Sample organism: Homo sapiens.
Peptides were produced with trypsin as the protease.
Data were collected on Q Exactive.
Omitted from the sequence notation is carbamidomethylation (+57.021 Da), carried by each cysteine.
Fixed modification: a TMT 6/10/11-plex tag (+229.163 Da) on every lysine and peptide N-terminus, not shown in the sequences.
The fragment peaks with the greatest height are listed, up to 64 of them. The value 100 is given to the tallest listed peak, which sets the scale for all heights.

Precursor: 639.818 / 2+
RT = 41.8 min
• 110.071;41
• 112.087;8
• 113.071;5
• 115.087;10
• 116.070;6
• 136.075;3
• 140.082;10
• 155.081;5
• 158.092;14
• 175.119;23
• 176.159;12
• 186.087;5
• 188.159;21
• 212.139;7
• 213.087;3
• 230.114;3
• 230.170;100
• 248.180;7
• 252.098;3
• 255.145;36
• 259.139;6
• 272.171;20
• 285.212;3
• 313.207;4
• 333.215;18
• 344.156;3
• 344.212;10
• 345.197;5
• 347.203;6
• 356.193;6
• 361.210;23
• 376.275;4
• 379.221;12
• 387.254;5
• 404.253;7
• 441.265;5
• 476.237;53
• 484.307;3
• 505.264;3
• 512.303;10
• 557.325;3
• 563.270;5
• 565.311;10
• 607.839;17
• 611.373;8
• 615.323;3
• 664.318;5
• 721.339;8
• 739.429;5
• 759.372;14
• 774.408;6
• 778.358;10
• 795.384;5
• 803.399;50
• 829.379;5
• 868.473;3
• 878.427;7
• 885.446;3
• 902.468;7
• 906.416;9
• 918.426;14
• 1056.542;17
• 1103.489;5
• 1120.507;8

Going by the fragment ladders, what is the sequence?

Precursor neutral mass is 1277.621 Da (m/z 639.818, charge state 2+).

y ions: C-terminus first, starting mass water plus a proton (19.018):
y1 175.119: +156.101 = R
y2 272.171: +97.052 = P
y(n) 615.323: +343.152 = residues not identified by this step
y(n) 803.399: +188.076 = a gap consistent with G + M, or S + T
y(n) 918.426: +115.027 = maybe D
Last y -> MH+ (whole peptide): 360.20 = M with the terminal +229.16

Take a proton (1.007) as the start and read the b series from the N-terminus:
b1 361.210: +360.203 = M with the terminal +229.16
b2 476.237: +115.027 = maybe D
b3 563.270: +87.033 = S
b4 664.318: +101.048 = T
b5 721.339: +57.021 = G
b6 778.358: +57.019 = G
b7 906.416: +128.058 = Q
Last b ion to MH+ minus water: 354.20 = residues not identified by this step

Given the precursor mass, the b ion at 906.416 and the y ion at 272.171 break bonds that are 101.05 apart: T

Partial sequence: M{115.027}STGGQTPR.

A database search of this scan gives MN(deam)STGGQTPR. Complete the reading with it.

Gap 115.027 -> N(deam) (115.027)
The peptide's calculated mass is 1277.624 Da.

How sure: 99%
What each peak is:
112.087 → Imm-R-NH3
158.092 → y1-NH3+
175.119 → y1+
230.170 → tag ion
255.145 → y2-NH3+
272.171 → y2+
333.215 → a1+
344.156 → internal TGGQ
356.193 → y3-NH3+
361.210 → b1+
476.237 → b2+
563.270 → b3+
615.323 → y6+
664.318 → b4+
721.339 → b5+
778.358 → b6+
803.399 → y8+
878.427 → a7+
906.416 → b7+
918.426 → y9+